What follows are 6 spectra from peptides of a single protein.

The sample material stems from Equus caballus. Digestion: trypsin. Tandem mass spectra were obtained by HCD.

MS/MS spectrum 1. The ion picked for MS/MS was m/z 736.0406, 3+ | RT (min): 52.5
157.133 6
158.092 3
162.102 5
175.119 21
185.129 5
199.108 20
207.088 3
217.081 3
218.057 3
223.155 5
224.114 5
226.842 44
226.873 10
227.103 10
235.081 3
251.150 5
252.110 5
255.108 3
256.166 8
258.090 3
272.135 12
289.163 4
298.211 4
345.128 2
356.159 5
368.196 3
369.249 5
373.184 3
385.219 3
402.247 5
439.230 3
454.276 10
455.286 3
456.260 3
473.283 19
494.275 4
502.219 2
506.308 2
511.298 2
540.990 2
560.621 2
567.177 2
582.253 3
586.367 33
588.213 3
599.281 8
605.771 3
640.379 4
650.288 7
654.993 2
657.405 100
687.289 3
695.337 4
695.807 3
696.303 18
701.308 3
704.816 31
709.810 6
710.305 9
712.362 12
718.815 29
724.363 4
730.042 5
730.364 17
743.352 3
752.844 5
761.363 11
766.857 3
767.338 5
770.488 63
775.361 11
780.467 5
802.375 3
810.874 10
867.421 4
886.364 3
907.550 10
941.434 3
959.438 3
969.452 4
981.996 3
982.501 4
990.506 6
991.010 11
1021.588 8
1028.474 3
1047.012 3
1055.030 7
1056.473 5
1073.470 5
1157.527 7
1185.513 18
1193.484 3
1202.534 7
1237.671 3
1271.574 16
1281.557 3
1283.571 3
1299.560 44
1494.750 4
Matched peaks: {"y1 +R": 175.119, "y2 +N": 289.163, "y3 +L": 402.247, "y4 +A": 473.283, "y5 +L": 586.367, "y6 +A": 657.405, "y7 +L": 770.488, "y8 +H": 907.550, "y8++": 454.276, "y9 +N": 1021.588, "y9++": 511.298, "y11 +SE": 1237.671, "y13 +PC[Carbamidomethyl]": 1494.750, "y17++": 990.506, "y18++ +E": 1055.030, "b2 +PE": 227.103, "b5 +SER": 599.281, "b6 +L": 712.362, "b8 +PC[Carbamidomethyl]": 969.452, "b9 +S": 1056.473, "b10 +E": 1185.513, "b11 +N": 1299.560, "b11++": 650.288, "b12++ +H": 718.815, "b13++ +L": 775.361, "b14++ +A": 810.874, "b15++ +L": 867.421, "y1-NH3": 158.092, "y2-NH3": 272.135, "y3-NH3": 385.219, "y4-NH3": 456.260, "y6-NH3": 640.379, "y17-NH3++": 981.996, "b5-NH3": 582.253, "b6-NH3": 695.337, "b11-H2O": 1281.557, "b12-H2O++": 709.810, "b12-NH3++": 710.305, "a2": 199.108, "a10": 1157.527, "a11": 1271.574, "precursor-H2O+++": 730.042, "precursor-NH3+++": 730.364, "internal LA-CO": 157.133, "internal LA": 185.129, "internal ES": 217.081, "internal HL-CO": 223.155, "internal NH-CO": 224.114, "internal HL": 251.150, "internal NH": 252.110, "internal ALA": 256.166, "internal PC[Carbamidomethyl]": 258.090, "internal LAL": 298.211, "internal LALA": 369.249, "internal SER": 373.184, "y17-NH3++ iso1": 982.501, "y17++ iso1": 991.010}
Ranking:
  PESERLPC[Carbamidomethyl]SENHLALALNR [confident]

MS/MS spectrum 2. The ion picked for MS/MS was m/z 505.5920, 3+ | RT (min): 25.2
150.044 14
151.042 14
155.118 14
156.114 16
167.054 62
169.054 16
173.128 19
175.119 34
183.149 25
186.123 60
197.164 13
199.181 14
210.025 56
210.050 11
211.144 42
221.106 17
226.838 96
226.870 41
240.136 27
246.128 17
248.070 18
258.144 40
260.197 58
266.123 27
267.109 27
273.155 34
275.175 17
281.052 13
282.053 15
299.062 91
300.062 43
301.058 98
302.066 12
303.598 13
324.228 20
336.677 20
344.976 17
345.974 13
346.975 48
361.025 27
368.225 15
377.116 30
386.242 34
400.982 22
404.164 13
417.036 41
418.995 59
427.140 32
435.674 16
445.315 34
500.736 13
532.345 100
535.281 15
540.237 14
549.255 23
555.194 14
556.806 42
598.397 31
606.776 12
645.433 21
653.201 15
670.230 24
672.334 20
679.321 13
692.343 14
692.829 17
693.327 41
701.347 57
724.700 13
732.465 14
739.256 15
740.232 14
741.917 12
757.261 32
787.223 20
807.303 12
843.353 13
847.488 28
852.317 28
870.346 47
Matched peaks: {"y2 +LK": 260.197, "y4 +GK": 445.315, "y5 +S": 532.345, "y6 +I": 645.433, "y7 +S": 732.465, "y8 +D": 847.488, "y10++ +HQ": 556.806, "y12++ +C[Carbamidomethyl]E": 701.347, "b7": 870.346, "b7++": 435.674, "y12-H2O++": 692.343, "y12-NH3++": 692.829, "b7-H2O": 852.317, "a2": 246.128, "internal ISG-H2O": 240.136, "internal ISG": 258.144, "internal SGK": 273.155, "internal ISGK": 386.242, "internal C[Carbamidomethyl]EH": 427.140}
Ranking:
  IC[Carbamidomethyl]EHQDSISGKLK [confident]

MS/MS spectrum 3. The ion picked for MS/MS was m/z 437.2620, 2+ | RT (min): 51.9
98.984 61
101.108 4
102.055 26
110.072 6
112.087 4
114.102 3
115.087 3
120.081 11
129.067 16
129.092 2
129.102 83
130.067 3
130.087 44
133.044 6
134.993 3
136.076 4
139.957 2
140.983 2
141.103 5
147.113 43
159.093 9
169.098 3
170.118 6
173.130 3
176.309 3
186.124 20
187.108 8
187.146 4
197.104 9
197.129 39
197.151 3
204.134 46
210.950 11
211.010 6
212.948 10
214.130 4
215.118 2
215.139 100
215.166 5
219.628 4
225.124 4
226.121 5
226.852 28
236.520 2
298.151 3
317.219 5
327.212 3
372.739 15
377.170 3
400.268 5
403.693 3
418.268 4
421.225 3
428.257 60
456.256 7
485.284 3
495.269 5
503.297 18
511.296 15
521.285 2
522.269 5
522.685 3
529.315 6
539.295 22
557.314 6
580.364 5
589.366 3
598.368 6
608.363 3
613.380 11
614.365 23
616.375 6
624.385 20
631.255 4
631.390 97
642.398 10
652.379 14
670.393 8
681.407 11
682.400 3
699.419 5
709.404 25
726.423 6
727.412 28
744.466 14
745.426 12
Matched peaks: {"y1 +K": 147.113, "y2 +G": 204.134, "y3 +L": 317.219, "y4 +T": 418.268, "y6 +GR": 631.390, "y7 +I": 744.466, "y7++": 372.739, "b4": 456.256, "b6 +TL": 670.393, "b7 +G": 727.412, "y1-H2O": 129.102, "y1-NH3": 130.087, "y2-H2O": 186.124, "y2-NH3": 187.108, "y6-H2O": 613.380, "y6-NH3": 614.365, "b2-H2O": 225.124, "b4-H2O++": 219.628, "b5-H2O": 539.295, "b6-H2O": 652.379, "b7-H2O": 709.404, "a1": 102.055, "a2": 215.139, "a6": 642.398, "a7": 699.419, "precursor-H2O++": 428.257, "internal GR": 214.130, "internal IGR": 327.212, "imm(K)": 101.108, "imm(R-NH3)": 112.087}
Ranking:
  EIGRTLGK [confident]

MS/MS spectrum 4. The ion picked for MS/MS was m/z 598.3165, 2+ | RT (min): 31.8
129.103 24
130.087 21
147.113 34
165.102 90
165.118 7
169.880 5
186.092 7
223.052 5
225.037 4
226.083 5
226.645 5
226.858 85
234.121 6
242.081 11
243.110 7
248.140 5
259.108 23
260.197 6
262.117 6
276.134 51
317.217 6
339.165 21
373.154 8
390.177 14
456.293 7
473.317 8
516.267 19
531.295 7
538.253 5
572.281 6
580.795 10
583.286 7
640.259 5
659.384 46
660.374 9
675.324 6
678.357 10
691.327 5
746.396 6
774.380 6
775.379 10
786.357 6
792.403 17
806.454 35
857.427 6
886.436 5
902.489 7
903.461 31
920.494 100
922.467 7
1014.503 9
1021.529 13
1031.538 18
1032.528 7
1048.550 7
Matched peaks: {"y1 +K": 147.113, "y3 +AV": 317.217, "y4 +R": 473.317, "y6 +GE": 659.384, "y7 +F": 806.454, "y8 +N": 920.494, "y9 +Q": 1048.550, "b2 +FQ": 276.134, "b3 +N": 390.177, "y1-H2O": 129.103, "y1-NH3": 130.087, "y4-NH3": 456.293, "y8-H2O": 902.489, "y8-NH3": 903.461, "y9-NH3": 1031.538, "y9-NH3++": 516.267, "b2-NH3": 259.108, "b3-NH3": 373.154, "a2": 248.140, "internal NF-CO": 234.121, "internal QN": 243.110, "internal NF": 262.117}
Ranking:
  FQNFGERAVK [confident]

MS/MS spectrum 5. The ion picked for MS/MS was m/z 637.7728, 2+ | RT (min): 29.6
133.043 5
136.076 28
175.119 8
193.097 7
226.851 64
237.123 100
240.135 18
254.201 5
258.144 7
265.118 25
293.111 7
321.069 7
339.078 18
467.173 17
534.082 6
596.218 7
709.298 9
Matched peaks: {"y2 +C[Carbamidomethyl]C[Carbamidomethyl]": 339.078, "y3 +K": 467.173, "y4 +E": 596.218, "y5 +L": 709.298, "b2 +TY": 265.118, "y2-H2O": 321.069, "a2": 237.123, "internal EK-H2O": 240.135, "internal EK": 258.144, "internal YE": 293.111, "imm(C(cam))": 133.043, "imm(Y)": 136.076}
Ranking:
  TYEATLEKC[Carbamidomethyl]C[Carbamidomethyl] [confident]

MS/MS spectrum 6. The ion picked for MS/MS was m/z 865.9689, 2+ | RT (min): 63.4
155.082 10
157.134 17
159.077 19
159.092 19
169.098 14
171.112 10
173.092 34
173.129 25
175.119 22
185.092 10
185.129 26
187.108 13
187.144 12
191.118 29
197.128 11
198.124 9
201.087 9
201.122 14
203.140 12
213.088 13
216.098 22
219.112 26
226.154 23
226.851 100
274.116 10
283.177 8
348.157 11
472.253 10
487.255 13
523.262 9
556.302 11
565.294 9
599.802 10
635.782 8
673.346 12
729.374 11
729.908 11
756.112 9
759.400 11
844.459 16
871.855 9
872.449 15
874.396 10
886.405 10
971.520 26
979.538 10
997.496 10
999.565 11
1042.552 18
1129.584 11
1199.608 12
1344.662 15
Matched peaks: {"y2 +LA": 203.140, "b2 +FA": 219.112, "b3 +E": 348.157, "b8": 872.449, "b9 +V": 971.520, "b10 +A": 1042.552, "b11 +S": 1129.584, "b11++": 565.294, "b13 +SQ": 1344.662, "b14++ +L": 729.374, "y2-H2O": 185.129, "b11-H2O++": 556.302, "b12-NH3": 1199.608, "b12-H2O++": 599.802, "a2": 191.118, "a8": 844.459, "internal GPK": 283.177}
Ranking:
  FAEEGPKLVASSQLALA [confident]

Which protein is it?
Albumin (ALB, P35747).

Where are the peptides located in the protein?
FQNFGERAVK (226-235), ICEHQDSISGKLK (287-299), TYEATLEKCC (375-384), EIGRTLGK (448-455), PESERLPCSENHLALALNR (464-482), FAEEGPKLVASSQLALA (591-607).

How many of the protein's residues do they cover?
Of the 607 residues in the protein, the peptides cover 77, or 13%.